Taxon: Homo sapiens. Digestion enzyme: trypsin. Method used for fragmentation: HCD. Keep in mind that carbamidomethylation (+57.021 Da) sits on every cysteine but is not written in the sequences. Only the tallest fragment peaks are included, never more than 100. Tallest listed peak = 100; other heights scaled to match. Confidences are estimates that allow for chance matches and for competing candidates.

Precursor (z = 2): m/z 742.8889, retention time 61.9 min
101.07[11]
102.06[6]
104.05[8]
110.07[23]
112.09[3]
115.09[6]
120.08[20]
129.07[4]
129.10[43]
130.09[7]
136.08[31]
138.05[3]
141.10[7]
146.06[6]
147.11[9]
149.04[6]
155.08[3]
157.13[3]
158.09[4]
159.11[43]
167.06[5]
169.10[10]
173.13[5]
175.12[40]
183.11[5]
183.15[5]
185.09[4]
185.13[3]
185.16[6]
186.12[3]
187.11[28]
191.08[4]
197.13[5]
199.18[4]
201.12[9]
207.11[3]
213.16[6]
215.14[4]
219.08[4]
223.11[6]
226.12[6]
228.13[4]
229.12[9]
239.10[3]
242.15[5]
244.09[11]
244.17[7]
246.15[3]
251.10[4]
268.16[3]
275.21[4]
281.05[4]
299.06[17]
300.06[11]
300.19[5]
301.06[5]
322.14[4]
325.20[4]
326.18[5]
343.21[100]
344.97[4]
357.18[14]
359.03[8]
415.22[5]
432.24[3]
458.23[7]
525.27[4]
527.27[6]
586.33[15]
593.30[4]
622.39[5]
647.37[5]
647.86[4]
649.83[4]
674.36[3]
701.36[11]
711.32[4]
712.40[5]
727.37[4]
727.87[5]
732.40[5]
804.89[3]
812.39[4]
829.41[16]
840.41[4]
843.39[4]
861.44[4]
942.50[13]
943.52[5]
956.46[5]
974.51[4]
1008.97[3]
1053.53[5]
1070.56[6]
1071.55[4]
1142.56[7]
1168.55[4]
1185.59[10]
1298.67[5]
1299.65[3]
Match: SVLDQLQDKDPAR - confident, 99%
Bonds covered: 10 of 12; Protein: Bromodomain-containing protein 1 (BRD1, O95696); Precursor neutral mass: 1483.763 Da; Residues the ladder does not order: S1-V2, P11-A12
Fragment assignments: 343.21 [y3]; 159.11 [a2]; 175.12 [y1]; 187.11 [b2]; 829.41 [y7]; 586.33 [y5]; 357.18 [internal LDQ]; 942.50 [y8]; 101.07 [immonium Q]; 701.36 [y6]; 244.09 [internal DQ]; 169.10 [b2-H2O]; 1185.59 [y10]; 229.12 [internal LD]; 201.12 [internal LD-CO]; 458.23 [y4]; 1142.56 [b10]; 527.27 [y9-NH3(2+)]; 185.16 [internal VL-CO]; 1070.56 [y9]; 213.16 [internal VL]; 1298.67 [y11]; 326.18 [y3-NH3]; 242.15 [internal QL]; 300.19 [b3]; 415.22 [b4]; 1053.53 [y9-NH3]; 325.20 [y3-H2O]; 812.39 [y7-NH3]; 593.30 [y10(2+)]; 158.09 [y1-NH3]; 525.27 [b5-H2O]; 649.83 [y11(2+)]; 112.09 [immonium R-NH3]